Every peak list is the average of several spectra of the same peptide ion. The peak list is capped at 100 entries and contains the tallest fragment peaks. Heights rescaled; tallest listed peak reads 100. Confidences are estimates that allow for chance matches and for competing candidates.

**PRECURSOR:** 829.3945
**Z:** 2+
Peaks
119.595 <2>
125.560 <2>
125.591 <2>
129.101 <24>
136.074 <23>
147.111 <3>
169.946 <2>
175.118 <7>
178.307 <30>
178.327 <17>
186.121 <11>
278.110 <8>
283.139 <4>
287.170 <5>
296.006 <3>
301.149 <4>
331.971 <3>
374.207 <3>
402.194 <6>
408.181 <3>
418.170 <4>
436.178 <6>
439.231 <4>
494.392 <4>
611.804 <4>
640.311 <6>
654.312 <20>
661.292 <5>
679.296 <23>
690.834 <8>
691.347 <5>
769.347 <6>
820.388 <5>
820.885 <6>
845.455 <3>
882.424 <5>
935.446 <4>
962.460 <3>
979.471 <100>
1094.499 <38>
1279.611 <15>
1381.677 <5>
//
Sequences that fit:
* GGYTGKDPLDNTYTR - 99%
Calculated monoisotopic mass: 1656.7744 Da
Share of listed intensity explained: 73%
Bonds covered: 9 of 14
From protein: Periplasmic oligopeptide-binding protein OppA (oppA, P23843)
Residues: 522-536
Annotated peaks: 979.471 is y(8), 1094.499 is y(9), 679.296 is b(7), 136.074 is imm. Y, 654.312 is y(5), 1279.611 is y(11), 186.121 is int. GK, 278.110 is b(3), 690.834 is y(12)++, 175.118 is y(1), 769.347 is y(6), 640.311 is y(11)++, 820.885 is prec-H2O++ M+1, 402.194 is int. TGKD, 436.178 is b(5), 661.292 is b(7)-H2O, 820.388 is prec-H2O++, 691.347 is y(12)++ M+1, 287.170 is int. TGK, 882.424 is y(7), 611.804 is y(10)++, 301.149 is int. GKD, 418.170 is b(5)-H2O, 408.181 is a(5)

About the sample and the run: Organism: Escherichia coli. Acquired with HCD fragmentation.